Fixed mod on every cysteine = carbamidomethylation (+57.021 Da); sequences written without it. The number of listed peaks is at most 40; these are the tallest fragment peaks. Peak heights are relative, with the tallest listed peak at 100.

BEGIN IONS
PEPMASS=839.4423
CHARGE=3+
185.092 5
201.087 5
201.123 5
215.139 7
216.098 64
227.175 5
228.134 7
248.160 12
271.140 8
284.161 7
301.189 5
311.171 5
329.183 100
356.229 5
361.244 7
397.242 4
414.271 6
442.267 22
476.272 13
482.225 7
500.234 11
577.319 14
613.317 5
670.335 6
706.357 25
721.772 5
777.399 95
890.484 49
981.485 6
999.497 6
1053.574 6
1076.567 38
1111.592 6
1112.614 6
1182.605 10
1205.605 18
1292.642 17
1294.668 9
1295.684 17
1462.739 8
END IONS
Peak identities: y2 at 248.160 | y3 at 361.244 | y4 at 476.272 | y5 at 577.319 | y6 at 706.357 | y7 at 777.399 | y8 at 890.484 | y9 at 1076.567 | y10 at 1205.605 | y11 at 1292.642 | y13 at 1462.739 | b2 at 216.098 | b3 at 329.183 | b4 at 442.267 | b11 at 1111.592 | b3-H2O at 311.171 | a3 at 301.189 | a4 at 414.271 | internal PS at 185.092 | internal AE at 201.087 | internal SL at 201.123 | internal LT at 215.139 | internal LL at 227.175 | internal NL at 228.134 | internal PSLSD at 500.234 | internal PSLSDL at 613.317
Sequence: TNLLPSLSDLGLSEWLAETDLTK
Estimated probability: 0.99
Chemical formula: C112H182N26O39
Precursor mass error: -0.3 ppm
Cleavages seen: 15 of 22
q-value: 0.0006
Order taken from the database: T1-N2, P5-L10, T22-K23

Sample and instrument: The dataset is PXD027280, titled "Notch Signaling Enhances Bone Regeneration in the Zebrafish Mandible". The sample under study is from Danio rerio. Sample conditions: material: regenerating mandible tissue. The peptides come from proteins digested with trypsin. Measured on Q Exactive HF. Multiply charged fragments may be listed at their singly charged m/z, since the data were charge-deconvoluted.